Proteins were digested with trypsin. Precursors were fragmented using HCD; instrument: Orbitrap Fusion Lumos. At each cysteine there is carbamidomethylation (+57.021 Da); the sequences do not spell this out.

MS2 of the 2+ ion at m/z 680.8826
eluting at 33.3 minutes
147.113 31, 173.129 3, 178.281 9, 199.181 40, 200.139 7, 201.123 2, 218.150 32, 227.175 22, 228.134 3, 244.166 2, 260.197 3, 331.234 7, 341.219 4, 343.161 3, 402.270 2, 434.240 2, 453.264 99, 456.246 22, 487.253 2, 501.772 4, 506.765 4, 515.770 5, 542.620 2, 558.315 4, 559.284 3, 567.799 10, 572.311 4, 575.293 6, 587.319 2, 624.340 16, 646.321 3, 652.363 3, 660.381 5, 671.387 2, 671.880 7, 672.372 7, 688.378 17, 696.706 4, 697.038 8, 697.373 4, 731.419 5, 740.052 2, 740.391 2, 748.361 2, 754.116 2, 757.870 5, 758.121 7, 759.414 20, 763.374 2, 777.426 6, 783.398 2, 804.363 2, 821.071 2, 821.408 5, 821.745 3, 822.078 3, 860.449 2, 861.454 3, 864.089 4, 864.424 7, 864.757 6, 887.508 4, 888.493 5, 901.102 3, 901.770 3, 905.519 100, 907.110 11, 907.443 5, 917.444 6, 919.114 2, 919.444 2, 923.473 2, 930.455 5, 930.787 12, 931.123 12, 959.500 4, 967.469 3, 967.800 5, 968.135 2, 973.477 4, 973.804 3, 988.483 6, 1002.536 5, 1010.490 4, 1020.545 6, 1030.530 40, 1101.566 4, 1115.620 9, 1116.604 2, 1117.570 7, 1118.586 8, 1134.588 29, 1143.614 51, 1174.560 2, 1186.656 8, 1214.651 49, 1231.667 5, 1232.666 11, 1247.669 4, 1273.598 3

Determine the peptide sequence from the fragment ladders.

Precursor m/z 680.8826, charge 2+, neutral mass 1359.751 Da.

y series from the C-terminal end, starting value H2O + H+ (19.018):
y1 147.113: +128.095 = K
y2 218.150: +71.037 = A
y3 331.234: +113.084 = L/I
y4 402.270: +71.036 = A
y6 652.363: +250.093 = a mass that would fit S + Y
y8 905.519: +253.156 = a mass that would fit P + R
y9 1020.545: +115.026 = D
y10 1134.588: +114.043 = N
y11 1247.669: +113.081 = L/I
Remainder from the last y ion to MH+: 113.09 = L/I

The b ladder begins at 1.007 (a proton) and is read from the N-terminus:
b2 227.175: +226.168 = maybe L/I + L/I
b3 341.219: +114.044 = N
b4 456.246: +115.027 = D
b? 959.500: +503.254 = an unresolved gap
b? 1030.530: +71.030 = A
b? 1143.614: +113.084 = L/I
b? 1214.651: +71.037 = A
The whole peptide (MH+ - H2O) lies 128.10 above the last b ion, matching K

So far the sequence reads LLND(253.156 Da)(250.093 Da)ALAK, with masses in place of the unread parts. I and L are not distinguished.

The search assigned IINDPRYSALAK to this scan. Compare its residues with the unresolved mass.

PR accounts for the 253.156 gap (calc. 253.154).
YS accounts for the 250.093 gap (calc. 250.095).
Calculated mass 1359.751 Da; observed 1359.751 Da.

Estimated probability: 0.99
Ion assignments:
mz,ion
147.113,y1
218.150,y2
331.234,y3
402.270,y4
652.363,y6
905.519,y8
453.264,y8(2+)
1020.545,y9
1134.588,y10
567.799,y10(2+)
1247.669,y11
624.340,y11(2+)
227.175,b2
341.219,b3
456.246,b4
959.500,b8
1030.530,b9
515.770,b9(2+)
1143.614,b10
572.311,b10(2+)
1214.651,b11
200.139,y2-H2O
201.123,y2-NH3
887.508,y8-H2O
888.493,y8-NH3
1002.536,y9-H2O
501.772,y9-H2O(2+)
1117.570,y10-NH3
559.284,y10-NH3(2+)
506.765,b9-H2O(2+)
199.181,a2
1115.620,a10
1186.656,a11
671.880,parent-H2O(2+)
672.372,parent-NH3(2+)
228.134,internal IN
343.161,internal IND
575.293,internal PRYSA
688.378,internal PRYSAL